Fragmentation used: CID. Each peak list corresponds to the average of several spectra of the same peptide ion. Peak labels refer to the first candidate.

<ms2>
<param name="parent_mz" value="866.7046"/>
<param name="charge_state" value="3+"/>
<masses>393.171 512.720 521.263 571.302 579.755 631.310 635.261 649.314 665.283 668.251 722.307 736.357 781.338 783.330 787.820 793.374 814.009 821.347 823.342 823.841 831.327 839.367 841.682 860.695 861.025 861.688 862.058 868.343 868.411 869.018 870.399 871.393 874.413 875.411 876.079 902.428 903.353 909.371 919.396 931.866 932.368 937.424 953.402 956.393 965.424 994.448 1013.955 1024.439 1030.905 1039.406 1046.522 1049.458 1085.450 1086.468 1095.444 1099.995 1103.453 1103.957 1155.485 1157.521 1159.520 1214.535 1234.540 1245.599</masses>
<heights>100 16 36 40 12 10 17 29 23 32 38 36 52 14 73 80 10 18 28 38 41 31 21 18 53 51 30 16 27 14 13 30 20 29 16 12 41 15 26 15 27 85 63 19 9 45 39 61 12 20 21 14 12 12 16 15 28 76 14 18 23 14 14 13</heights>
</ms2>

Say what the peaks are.
y4 = 393.171 | y5 +K = 521.263 | y6 +Q = 649.314 | y7 +S = 736.357 | y8 +G = 793.374 | y9 +C(+57.02) = 953.402 | y10 +A = 1024.439 | y10^2+ = 512.720 | y11 +M = 1155.485 | y12^2+ +N = 635.261 | y16^2+ = 831.327 | y18^2+ +GV = 909.371 | b5 = 668.251 | b6 +L = 781.338 | b8 +GV = 937.424 | b9 +G = 994.448 | b10 +Y = 1157.521 | b11 +G = 1214.535 | b12^2+ +D = 665.283 | b13^2+ +N = 722.307 | b14^2+ +M = 787.820 | b15^2+ +A = 823.342 | b16^2+ +C(+57.02) = 903.353 | b17^2+ +G = 931.866 | b19^2+ +SQ = 1039.406 | b20^2+ +K = 1103.453 | b19-NH3^2+ = 1030.905 | p-H2O^3+ = 860.695 | p-NH3^3+ = 861.025 | b15^2+ iso1 = 823.841 | b17^2+ iso1 = 932.368

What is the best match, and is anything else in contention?
RYC(+57.02)GMLGVGYGDNMAC(+57.02)GSQKPYGG 0.99

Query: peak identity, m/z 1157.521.
Ion b10 is the peak at m/z 1157.521: the first 10 residues (RYCGMLGVGY), charge 1+.

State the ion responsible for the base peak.
It is y4 at m/z 393.171: the last 4 residues (PYGG), charge 1+.